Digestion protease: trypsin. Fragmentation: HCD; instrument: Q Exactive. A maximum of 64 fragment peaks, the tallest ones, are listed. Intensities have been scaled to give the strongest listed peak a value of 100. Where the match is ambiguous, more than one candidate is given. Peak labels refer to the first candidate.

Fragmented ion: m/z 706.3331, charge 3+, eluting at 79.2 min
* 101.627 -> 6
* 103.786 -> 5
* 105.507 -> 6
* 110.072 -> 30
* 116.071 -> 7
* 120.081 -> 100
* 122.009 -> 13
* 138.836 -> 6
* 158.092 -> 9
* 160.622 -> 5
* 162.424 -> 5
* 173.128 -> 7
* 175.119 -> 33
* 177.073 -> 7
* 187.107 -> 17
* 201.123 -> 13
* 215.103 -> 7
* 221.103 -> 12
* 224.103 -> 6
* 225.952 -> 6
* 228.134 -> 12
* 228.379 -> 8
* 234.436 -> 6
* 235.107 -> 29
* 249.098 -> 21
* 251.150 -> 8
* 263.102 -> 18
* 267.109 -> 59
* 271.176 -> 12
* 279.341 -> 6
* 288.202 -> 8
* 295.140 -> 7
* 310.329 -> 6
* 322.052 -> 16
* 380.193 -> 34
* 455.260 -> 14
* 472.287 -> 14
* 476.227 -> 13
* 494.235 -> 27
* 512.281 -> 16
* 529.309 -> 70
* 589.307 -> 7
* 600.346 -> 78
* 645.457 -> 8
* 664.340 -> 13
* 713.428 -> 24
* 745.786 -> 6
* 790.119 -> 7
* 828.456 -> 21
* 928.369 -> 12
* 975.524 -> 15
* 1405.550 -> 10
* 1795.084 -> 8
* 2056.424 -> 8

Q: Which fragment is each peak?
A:
y1 +R 175.119
y2 +I 288.202
y4 +PS 472.287
y5 +G 529.309
y6 +A 600.346
y7 +I 713.428
y8 +D 828.456
y9 +F 975.524
b2 +EH 267.109
b3 +I 380.193
b4 +N 494.235
b6 +LG 664.340
b8 +C(mmts)D 928.369
y1-NH3 158.092
y2-NH3 271.176
y4-NH3 455.260
y4-NH3++ 228.134
y5-NH3 512.281
b2-H2O 249.098
b4-H2O 476.227
b5-H2O 589.307
int(SI-CO) 173.128
int(DV-CO) 187.107
int(SI) 201.123
int(DV) 215.103
int(DF-CO) 235.107
int(HI) 251.150
int(DF) 263.102
int(GC(mmts)D) 322.052
Imm-H 110.072
Imm-F 120.081

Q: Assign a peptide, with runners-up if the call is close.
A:
1. EHINLGC(mmts)DVDFDIAGPSIR (confidence 99%)

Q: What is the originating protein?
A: Non-selective voltage-gated ion channel VDAC1 (VDAC1, Q9TT15), residues 121 to 139.

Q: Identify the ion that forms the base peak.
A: m/z 120.081 is assigned as Imm-F, that is, the immonium ion of phenylalanine.

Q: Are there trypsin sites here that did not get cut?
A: None.

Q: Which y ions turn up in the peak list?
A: y1, y2, y4, y5, y6, y7, y8 and y9.